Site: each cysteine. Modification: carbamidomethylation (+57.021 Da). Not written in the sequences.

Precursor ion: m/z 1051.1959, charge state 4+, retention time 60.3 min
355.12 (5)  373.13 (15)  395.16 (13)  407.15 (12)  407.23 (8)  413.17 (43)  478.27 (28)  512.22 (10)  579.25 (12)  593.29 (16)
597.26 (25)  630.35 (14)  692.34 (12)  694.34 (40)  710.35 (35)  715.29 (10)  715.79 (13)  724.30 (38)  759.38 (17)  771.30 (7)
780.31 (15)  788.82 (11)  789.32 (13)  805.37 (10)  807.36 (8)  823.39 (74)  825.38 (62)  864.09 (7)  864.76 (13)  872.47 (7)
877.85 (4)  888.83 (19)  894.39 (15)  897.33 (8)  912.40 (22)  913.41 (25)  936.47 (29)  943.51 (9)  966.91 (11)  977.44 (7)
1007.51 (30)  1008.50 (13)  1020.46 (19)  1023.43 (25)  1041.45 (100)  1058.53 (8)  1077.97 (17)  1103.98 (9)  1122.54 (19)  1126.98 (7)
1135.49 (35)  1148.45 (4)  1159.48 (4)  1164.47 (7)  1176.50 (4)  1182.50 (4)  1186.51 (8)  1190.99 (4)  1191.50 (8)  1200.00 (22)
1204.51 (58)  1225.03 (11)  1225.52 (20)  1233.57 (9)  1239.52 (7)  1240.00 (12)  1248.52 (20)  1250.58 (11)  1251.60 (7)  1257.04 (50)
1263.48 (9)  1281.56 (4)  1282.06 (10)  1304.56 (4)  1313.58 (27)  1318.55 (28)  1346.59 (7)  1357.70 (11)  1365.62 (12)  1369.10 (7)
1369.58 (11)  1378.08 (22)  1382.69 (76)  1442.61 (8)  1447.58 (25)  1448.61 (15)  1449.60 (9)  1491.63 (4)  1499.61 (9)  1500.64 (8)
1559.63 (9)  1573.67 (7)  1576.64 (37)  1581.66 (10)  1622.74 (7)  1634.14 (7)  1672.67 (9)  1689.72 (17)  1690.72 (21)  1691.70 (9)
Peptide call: HSTSPSLDSEYNEELNEDDSQSDEKDQDAIETDAM[Oxidation]IK (prob. 0.99)
Formula: C169H261N45O78S; Precursor mass error: -0.4 ppm; Bonds covered: 26 of 36; From protein: Replication factor C subunit 1 (RFC1, P35251); Species: Homo sapiens; Order not shown by the fragments: H1-S4, P5-S6, S20-D23, E24-K25, M35-K37
Assigned peaks: 407.23 -> y3; 478.27 -> y4; 593.29 -> y5; 694.34 -> y6; 823.39 -> y7; 936.47 -> y8; 1007.51 -> y9; 1122.54 -> y10; 1250.58 -> y11; 1365.62 -> y12; 1622.74 -> y14; 1020.46 -> y18++; 1077.97 -> y19++; 1135.49 -> y20++; 1200.00 -> y21++; 1257.04 -> y22++; 1313.58 -> y23++; 1378.08 -> y24++; 1442.61 -> y25++; 413.17 -> b4; 597.26 -> b6; 710.35 -> b7; 825.38 -> b8; 912.40 -> b9; 1041.45 -> b10; 1204.51 -> b11; 1318.55 -> b12; 1447.58 -> b13; 724.30 -> b13++; 1576.64 -> b14; 788.82 -> b14++; 1689.72 -> b15; 966.91 -> b17++; 630.35 -> y6-CH4SO; 805.37 -> y7-H2O; 872.47 -> y8-CH4SO; 943.51 -> y9-CH4SO; 1058.53 -> y10-CH4SO; 1233.57 -> y11-NH3; 1126.98 -> y20-NH3++; 1190.99 -> y21-H2O++; 1191.50 -> y21-NH3++; 1225.03 -> y22-CH4SO++; 1248.52 -> y22-NH3++; 1281.56 -> y23-CH4SO++; 1304.56 -> y23-H2O++; 1369.58 -> y24-NH3++; 395.16 -> b4-H2O; 579.25 -> b6-H2O; 692.34 -> b7-H2O; 807.36 -> b8-H2O; 894.39 -> b9-H2O; 1023.43 -> b10-H2O; 512.22 -> b10-H2O++; 1186.51 -> b11-H2O; 715.29 -> b13-H2O++; 715.79 -> b13-NH3++; 780.31 -> b14-NH3++; 355.12 -> int NEE-H2O; 373.13 -> int NEE; 407.15 -> int EYN; 789.32 -> b14++ iso1; 913.41 -> b9 iso1; 1225.52 -> y22-CH4SO++ iso1; 1282.06 -> y23-CH4SO++ iso1; 1690.72 -> b15 iso1

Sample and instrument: The sample is from Homo sapiens. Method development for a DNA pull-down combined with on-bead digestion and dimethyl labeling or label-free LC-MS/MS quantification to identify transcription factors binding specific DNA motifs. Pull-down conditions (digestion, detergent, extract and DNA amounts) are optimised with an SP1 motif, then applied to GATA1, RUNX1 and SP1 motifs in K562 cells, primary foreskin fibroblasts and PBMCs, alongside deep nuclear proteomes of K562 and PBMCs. Conditions of this sample: method: label-free. Protease used: trypsin. Fragmentation was done with HCD.